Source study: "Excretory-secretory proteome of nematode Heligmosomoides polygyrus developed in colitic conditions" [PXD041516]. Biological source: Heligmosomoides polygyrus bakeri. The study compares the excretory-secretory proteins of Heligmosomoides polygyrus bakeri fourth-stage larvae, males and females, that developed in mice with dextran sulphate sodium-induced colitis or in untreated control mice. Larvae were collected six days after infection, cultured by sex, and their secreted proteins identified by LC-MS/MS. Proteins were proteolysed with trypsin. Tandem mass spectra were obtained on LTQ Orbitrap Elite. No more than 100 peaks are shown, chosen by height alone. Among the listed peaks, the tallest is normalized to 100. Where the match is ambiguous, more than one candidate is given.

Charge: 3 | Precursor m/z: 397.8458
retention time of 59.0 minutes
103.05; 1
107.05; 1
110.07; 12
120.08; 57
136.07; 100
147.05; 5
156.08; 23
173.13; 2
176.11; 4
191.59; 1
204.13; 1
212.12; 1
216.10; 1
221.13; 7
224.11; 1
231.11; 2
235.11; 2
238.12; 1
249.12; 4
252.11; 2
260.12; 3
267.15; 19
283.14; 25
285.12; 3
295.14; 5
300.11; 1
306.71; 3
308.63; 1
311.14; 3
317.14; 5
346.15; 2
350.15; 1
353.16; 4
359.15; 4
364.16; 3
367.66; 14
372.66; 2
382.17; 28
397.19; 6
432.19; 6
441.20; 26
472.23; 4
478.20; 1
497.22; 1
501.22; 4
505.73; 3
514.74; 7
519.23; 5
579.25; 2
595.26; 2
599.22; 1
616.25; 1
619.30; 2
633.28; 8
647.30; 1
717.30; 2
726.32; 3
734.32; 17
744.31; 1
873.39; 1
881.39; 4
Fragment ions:
mz,ion
110.07,H immonium
120.08,F immonium
136.07,Y immonium
156.08,y1
191.59,y3++
216.10,int TN
224.11,int NH-CO
252.11,int NH
260.12,y4++
283.14,a2
285.12,y2
308.63,y5-NH3++
311.14,b2
317.14,y5++
353.16,int TNH
359.15,y6-NH3++
364.16,y3-H2O
367.66,y6++
382.17,y3
432.19,y7-H2O++
441.20,y7++
478.20,int NHPE
501.22,y4-H2O
505.73,y8-H2O++
514.74,y8++
519.23,y4
616.25,y5-NH3
633.28,y5
717.30,y6-NH3
734.32,y6
881.39,y7
Candidate peptides:
#1 YFFTNHPEH: confident
Molecular formula: C57H70N14O15
Calculated mass: 1190.5145 Da
Precursor mass error: +0.9 ppm
Share of listed intensity explained: 81%
Cleavages seen: 8 of 8
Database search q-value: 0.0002
Neutral mass: 1190.516 Da